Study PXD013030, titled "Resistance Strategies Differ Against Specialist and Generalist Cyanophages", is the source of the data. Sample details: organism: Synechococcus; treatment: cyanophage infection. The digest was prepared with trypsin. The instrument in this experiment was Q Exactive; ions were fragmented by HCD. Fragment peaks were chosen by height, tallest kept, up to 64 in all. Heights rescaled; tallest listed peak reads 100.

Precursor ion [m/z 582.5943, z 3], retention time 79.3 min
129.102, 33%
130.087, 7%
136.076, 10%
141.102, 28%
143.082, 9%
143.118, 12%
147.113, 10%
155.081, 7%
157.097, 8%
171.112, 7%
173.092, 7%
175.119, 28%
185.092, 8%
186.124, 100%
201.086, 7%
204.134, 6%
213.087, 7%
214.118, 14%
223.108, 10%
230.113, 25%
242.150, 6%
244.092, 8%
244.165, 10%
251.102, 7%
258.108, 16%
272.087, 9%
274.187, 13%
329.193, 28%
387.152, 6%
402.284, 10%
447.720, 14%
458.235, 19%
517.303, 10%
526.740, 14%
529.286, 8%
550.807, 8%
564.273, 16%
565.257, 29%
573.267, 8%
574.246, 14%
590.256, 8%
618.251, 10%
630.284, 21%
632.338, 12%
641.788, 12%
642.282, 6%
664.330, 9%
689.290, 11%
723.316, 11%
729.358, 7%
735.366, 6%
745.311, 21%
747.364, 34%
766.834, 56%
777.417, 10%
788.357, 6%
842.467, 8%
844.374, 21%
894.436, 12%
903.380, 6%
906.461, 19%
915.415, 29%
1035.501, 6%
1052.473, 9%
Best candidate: [Carbamidomethyl]-GVSYTEHAVDGDEPGR
ID confidence: likely, 70%
Measured neutral mass: 1744.761 Da
What each peak is: 136.076 -> imm(Y), 143.118 -> internal-AV-CO, 155.081 -> internal-PG, 171.112 -> internal-AV, 175.119 -> y(1), 186.124 -> a(2), 214.118 -> b(2), 223.108 -> internal-SY-CO, 251.102 -> internal-SY, 329.193 -> y(3), 387.152 -> internal-VDGD, 458.235 -> y(4), 526.740 -> y(10)++, 565.257 -> b(5), 573.267 -> y(5), 630.284 -> y(6), 641.788 -> y(12)++, 723.316 -> y(13)++, 745.311 -> y(7), 766.834 -> y(14)++, 844.374 -> y(8), 915.415 -> y(9), 1052.473 -> y(10)